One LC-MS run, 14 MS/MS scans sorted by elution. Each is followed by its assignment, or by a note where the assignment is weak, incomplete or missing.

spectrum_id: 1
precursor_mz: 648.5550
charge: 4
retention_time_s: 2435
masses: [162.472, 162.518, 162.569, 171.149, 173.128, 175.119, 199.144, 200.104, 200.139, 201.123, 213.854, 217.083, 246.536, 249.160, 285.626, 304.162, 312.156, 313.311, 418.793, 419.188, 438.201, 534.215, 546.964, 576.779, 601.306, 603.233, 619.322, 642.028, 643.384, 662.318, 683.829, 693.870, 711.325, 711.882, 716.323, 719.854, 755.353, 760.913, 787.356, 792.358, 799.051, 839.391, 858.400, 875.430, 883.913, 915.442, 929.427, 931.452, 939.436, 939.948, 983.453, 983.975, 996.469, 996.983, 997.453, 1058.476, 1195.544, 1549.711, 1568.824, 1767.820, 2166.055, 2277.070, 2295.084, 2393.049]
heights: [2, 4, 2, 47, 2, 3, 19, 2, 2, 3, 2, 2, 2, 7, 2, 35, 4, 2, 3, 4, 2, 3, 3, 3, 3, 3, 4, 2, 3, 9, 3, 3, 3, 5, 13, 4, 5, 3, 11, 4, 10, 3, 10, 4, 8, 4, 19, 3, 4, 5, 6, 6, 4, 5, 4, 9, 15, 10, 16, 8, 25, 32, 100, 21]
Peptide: VVESLAQAEKDKHEAAALS(ph)DDER (0.99)
Precursor mass error: -0.1 ppm
Assignments:
171.149: a_2
173.128: int SL-28
175.119: y_1
199.144: b_2
200.104: int AQ
201.123: int SL
217.083: int ES
304.162: y_2
419.188: y_3
534.215: y_4
603.233: y_5-98
662.318: y_12-98^2
716.323: y_6-98
787.356: y_7-98
858.400: y_8-98
883.913: y_16-98^2
929.427: y_9-98
1058.476: y_10-98
1195.544: y_11-98
2166.055: y_20-98
2295.084: y_21-98
2393.049: y_21

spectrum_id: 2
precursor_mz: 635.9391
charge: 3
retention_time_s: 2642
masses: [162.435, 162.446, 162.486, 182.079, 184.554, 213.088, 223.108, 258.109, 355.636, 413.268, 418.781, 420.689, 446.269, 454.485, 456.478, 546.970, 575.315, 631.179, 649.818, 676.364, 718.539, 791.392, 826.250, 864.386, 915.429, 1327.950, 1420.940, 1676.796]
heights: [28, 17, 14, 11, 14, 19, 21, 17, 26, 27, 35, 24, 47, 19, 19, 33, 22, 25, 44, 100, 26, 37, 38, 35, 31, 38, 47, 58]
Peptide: RGS(ph)C(cam)DTSISADTEASIR (0.50) or RGSC(cam)DTS(ph)ISADTEASIR (0.15) or RGSC(cam)DT(ph)SISADTEASIR (0.15) or RGSC(cam)DTSIS(ph)ADTEASIR (0.10)
Assignments, assuming the first:
446.269: y_4
575.315: y_5
676.364: y_6
791.392: y_7
826.250: b_7-18

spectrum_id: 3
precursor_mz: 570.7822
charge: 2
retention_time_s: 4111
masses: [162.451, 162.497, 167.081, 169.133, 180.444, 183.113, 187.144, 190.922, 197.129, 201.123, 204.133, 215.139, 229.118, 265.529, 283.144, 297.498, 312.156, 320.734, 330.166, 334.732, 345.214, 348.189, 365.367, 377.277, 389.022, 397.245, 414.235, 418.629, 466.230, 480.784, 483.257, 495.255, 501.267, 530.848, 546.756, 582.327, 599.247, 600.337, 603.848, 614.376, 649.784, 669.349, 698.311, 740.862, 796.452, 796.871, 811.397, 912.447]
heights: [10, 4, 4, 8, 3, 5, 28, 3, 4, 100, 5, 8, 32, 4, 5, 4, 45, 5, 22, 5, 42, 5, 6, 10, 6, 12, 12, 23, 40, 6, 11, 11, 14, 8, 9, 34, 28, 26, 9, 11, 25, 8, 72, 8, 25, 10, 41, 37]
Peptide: DLTIVSS(ph)PTK (0.90) or DLTIVS(ph)SPTK (0.10)
Precursor mass error: +2.0 ppm
Assignments, assuming the first:
187.144: int LT-28
197.129: int LT-18
201.123: a_2
215.139: int LT
229.118: b_2
312.156: b_3-18
330.166: b_3
345.214: y_3
414.235: y_4-98
501.267: y_5-98
599.247: y_5
600.337: y_6-98
698.311: y_6
811.397: y_7
912.447: y_8

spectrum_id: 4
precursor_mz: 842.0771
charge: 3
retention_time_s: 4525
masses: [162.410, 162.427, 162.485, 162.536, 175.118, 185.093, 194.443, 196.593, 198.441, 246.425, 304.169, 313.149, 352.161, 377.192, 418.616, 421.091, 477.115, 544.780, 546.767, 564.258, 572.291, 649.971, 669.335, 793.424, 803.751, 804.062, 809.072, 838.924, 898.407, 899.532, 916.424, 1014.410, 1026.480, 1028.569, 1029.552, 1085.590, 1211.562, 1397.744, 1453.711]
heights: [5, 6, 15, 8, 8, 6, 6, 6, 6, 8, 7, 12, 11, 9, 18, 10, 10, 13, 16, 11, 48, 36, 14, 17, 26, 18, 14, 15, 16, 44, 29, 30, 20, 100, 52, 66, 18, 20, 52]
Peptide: RLQLSTSLEGPSQISSTS(ph)PYHR (0.75) or RLQLSTSLEGPSQISST(ph)SPYHR (0.05) or RLQLSTSLEGPSQISS(ph)TSPYHR (0.05)
Assignments, assuming the first:
175.118: y_1
185.093: int PS
313.149: int PSQ
564.258: y_9^2
572.291: y_4
899.532: b_8
916.424: y_8-98
1014.410: y_8
1028.569: b_9
1085.590: b_10
1397.744: b_13

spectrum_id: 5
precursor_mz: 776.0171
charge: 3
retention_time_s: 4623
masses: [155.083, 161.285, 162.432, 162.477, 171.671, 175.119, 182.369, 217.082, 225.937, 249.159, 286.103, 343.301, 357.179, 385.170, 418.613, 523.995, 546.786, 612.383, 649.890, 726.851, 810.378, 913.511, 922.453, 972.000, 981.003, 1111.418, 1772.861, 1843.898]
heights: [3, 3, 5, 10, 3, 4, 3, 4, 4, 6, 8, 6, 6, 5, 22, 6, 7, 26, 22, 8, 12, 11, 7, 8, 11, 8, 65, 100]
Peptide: SES(ph)VAEEDGDSVKSDVPVQLR (0.80) or S(ph)ESVAEEDGDSVKSDVPVQLR (0.05)
Assignments, assuming the first:
175.119: y_1
217.082: b_2
286.103: b_3-98
385.170: b_4-98
612.383: y_5
913.511: y_8
922.453: y_17^2
972.000: y_18^2
1772.861: y_16
1843.898: y_17

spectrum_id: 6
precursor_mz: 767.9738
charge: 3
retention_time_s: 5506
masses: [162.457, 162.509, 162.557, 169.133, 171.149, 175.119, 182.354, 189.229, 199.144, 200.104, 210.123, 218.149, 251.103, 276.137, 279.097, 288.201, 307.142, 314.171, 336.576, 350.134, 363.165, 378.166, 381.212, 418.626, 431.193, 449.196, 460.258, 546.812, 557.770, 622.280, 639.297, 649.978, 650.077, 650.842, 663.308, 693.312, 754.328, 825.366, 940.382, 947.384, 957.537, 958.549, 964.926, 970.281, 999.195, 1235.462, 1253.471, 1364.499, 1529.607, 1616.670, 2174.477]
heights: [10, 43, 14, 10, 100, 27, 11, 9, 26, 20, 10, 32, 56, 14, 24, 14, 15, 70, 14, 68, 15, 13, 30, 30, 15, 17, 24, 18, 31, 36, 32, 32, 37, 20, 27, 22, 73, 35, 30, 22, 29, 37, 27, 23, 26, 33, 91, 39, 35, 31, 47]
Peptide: VVDYAQFQES(ph)DDADEEYAK (0.95)
Precursor mass error: -0.1 ppm
Assignments:
171.149: a_2
199.144: b_2
218.149: y_2
314.171: b_3
350.134: int DYA
363.165: int YAQ
378.166: int VDY
381.212: y_3
639.297: y_5
754.328: y_6
825.366: y_7
940.382: y_8
1253.471: y_11-98

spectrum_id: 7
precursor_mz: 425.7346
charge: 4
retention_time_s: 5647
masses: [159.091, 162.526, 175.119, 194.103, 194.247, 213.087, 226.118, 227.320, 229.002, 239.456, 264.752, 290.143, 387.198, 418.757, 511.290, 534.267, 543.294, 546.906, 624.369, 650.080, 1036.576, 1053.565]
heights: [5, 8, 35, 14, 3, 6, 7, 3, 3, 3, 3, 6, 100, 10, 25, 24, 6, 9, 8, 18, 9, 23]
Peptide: DKWLKPDGLIFPDR (0.90)
Precursor mass error: -0.0 ppm | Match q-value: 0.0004
Assignments:
159.091: immonium W
175.119: y_1
194.103: y_3^2
213.087: int PD
226.118: b_2-18
290.143: y_2
387.198: y_3
534.267: y_4
543.294: b_4
1053.565: b_9

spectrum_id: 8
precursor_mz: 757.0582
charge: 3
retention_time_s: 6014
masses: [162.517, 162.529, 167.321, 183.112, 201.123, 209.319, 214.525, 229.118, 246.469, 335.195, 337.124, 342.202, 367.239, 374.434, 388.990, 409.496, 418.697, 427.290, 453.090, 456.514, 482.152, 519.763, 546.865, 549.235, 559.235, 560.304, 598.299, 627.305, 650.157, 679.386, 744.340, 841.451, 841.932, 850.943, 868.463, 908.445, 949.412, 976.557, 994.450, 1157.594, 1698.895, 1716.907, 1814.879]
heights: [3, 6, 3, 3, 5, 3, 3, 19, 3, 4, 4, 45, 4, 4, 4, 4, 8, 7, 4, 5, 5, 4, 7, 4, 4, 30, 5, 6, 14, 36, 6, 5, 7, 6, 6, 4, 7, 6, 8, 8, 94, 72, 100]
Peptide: LDLIPLRPTNPPGASS(ph)PGATSK (0.65) or LDLIPLRPTNPPGAS(ph)SPGATSK (0.20)
Assignments, assuming the first:
201.123: a_2
229.118: b_2
335.195: y_3
342.202: b_3
519.763: y_12-98^2
560.304: y_6
627.305: y_14-98^2
679.386: int PLRPTN
1716.907: y_18-98
1814.879: y_18

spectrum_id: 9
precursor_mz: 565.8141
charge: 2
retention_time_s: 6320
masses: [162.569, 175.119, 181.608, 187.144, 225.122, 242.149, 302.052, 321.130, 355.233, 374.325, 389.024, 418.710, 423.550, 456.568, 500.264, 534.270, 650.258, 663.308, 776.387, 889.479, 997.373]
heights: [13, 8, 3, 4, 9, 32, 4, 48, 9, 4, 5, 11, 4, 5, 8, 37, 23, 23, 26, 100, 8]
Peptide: LQLLEPFDR (0.99)
Precursor mass error: +0.4 ppm | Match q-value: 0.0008
Assignments:
175.119: y_1
225.122: b_2-17
242.149: b_2
355.233: b_3
500.264: y_8-18^2
534.270: y_4
663.308: y_5
776.387: y_6
889.479: y_7

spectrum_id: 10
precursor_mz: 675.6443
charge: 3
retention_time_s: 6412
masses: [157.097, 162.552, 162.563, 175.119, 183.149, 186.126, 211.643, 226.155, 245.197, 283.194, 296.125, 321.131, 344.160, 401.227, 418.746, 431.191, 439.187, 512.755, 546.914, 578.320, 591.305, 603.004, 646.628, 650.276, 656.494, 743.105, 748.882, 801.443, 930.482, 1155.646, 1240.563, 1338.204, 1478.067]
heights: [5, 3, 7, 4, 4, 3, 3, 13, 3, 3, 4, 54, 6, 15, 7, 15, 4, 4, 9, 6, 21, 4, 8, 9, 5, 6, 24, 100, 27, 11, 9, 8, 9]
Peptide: S(ph)PYTPDEPKEPIWVMR (0.60) or SPYT(ph)PDEPKEPIWVMR (0.30)
Assignments, assuming the first:
175.119: y_1
226.155: int PK
401.227: y_6^2
431.191: b_4-98
578.320: y_9^2
591.305: y_4
748.882: y_12^2
801.443: y_6
930.482: y_7
1155.646: y_9

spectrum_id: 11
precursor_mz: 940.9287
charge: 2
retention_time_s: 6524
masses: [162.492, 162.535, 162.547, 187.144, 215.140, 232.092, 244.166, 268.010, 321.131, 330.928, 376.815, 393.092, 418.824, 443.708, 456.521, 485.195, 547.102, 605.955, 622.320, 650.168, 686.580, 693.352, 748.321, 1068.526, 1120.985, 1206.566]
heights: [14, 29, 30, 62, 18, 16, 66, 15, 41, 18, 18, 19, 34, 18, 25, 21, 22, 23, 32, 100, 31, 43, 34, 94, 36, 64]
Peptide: TISGSISS(ph)PMFAYSQPK (0.35) or TISGSIS(ph)SPMFAYSQPK (0.20) or TISGS(ph)ISSPMFAYSQPK (0.20) or TIS(ph)GSISSPMFAYSQPK (0.10)
Assignments, assuming the first:
187.144: a_2
215.140: b_2
232.092: int SGS
244.166: y_2
622.320: y_5
693.352: y_6
1068.526: y_9

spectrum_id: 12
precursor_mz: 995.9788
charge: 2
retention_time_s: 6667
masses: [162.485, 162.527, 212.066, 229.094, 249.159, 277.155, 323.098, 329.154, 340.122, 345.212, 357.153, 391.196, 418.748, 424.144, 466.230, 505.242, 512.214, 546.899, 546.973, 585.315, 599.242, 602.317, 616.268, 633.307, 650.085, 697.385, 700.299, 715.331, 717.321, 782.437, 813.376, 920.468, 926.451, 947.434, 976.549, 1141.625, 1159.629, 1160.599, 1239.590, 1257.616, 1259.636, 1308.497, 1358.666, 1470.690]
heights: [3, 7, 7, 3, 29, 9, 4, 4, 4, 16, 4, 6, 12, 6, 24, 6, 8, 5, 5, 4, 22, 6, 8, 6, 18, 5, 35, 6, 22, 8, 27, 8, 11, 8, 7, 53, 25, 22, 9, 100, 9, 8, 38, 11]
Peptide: YLNNQTPSFIITSS(ph)PTK (0.95)
Precursor mass error: -0.9 ppm | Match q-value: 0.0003
Assignments:
229.094: int NN
249.159: a_2
277.155: b_2
345.212: y_3
357.153: int NNQ
391.196: b_3
505.242: b_4
512.214: y_4
599.242: y_5
602.317: y_6-98
616.268: b_5-17
633.307: b_5
700.299: y_6
717.321: b_6-17
813.376: y_7
926.451: y_8
1159.629: y_11-98
1239.590: y_11-18
1257.616: y_11
1358.666: y_12

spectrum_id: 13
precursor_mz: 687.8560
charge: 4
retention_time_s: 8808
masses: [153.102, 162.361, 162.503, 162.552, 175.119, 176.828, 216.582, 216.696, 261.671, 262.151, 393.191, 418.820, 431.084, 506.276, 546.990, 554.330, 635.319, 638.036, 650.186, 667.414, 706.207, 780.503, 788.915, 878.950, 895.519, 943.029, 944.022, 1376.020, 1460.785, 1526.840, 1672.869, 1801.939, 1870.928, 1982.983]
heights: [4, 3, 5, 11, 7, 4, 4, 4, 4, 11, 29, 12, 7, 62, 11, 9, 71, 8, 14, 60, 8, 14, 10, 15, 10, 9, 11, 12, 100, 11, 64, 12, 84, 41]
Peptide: KPSLQLLDT(ph)PDGLRDLGTLELMSR (0.85)
Precursor mass error: +0.7 ppm | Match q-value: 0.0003
Assignments:
175.119: y_1
262.151: y_2
393.191: y_3
506.276: y_4
554.330: b_5
635.319: y_5
667.414: b_6
780.503: b_7
895.519: b_8
1460.785: y_13
1672.869: y_15
1870.928: y_17-98
1982.983: b_18-18

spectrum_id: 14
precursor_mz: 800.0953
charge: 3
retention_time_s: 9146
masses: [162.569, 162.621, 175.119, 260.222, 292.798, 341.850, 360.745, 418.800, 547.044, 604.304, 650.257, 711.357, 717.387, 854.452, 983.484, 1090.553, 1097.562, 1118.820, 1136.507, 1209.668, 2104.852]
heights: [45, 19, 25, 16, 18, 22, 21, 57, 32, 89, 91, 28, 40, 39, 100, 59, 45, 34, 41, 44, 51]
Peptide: KFDVNTSAVQVLIEHISNLDR (0.90)
Precursor mass error: -0.5 ppm | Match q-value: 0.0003
Assignments:
175.119: y_1
604.304: b_5
717.387: y_6
854.452: y_7
983.484: y_8
1090.553: b_10
1209.668: y_10

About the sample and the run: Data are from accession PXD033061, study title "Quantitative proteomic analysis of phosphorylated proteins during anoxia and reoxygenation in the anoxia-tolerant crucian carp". The sample was taken from Carassius carassius. Sample details: material: brain; extract: phosphopeptides (TiO2 enrichment). Protein cleavage by trypsin. Instrument | Q Exactive.